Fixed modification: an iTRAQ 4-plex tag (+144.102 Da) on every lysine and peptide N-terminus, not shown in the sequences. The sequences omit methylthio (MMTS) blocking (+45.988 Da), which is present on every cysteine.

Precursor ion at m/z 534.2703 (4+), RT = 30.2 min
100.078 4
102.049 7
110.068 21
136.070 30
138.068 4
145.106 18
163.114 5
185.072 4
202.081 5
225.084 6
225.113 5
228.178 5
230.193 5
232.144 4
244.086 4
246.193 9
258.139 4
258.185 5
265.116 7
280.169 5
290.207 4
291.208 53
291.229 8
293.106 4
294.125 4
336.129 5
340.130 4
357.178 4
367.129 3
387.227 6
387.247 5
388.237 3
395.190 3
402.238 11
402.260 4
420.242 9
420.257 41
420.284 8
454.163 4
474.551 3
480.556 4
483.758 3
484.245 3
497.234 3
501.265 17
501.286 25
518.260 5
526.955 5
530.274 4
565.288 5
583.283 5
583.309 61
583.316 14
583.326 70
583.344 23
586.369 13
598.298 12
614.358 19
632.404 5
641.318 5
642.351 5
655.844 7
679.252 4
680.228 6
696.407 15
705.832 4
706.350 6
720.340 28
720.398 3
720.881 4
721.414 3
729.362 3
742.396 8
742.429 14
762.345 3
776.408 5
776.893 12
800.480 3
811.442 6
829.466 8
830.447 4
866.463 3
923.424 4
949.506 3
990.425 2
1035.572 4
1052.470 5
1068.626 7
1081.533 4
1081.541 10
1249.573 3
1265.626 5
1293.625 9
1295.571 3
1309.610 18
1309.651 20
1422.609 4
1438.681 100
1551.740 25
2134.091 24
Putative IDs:
- IENLQSHDNNEIYEK - 99%
Modifications: only the fixed ones
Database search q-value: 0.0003
Observed mass: 2133.052 Da
Residues whose order the peaks leave open: I1-E2, E14-K15
Fragment assignments: 1438.681: b11 | 420.257: y2 | 501.286: b3 | 1551.740: b12 | 614.358: b4 | 1309.610: b10 | 696.407: y4 | 583.316: y3 | 742.429: b5 | 586.369: a4 | 598.298: b9^2 | 1081.541: b8 | 829.466: b6 | 811.442: b6-H2O | 583.283: y13^3 | 518.260: y7-H2O^2 | 357.178: int ENL | 484.245: b3-NH3 | 483.758: b7^2

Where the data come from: The sample was sourced from Arabidopsis thaliana. Experimental condition: material: root; fraction: SCX fraction 48. Proteins were subjected to digestion with trypsin. These spectra were measured on TripleTOF 5600.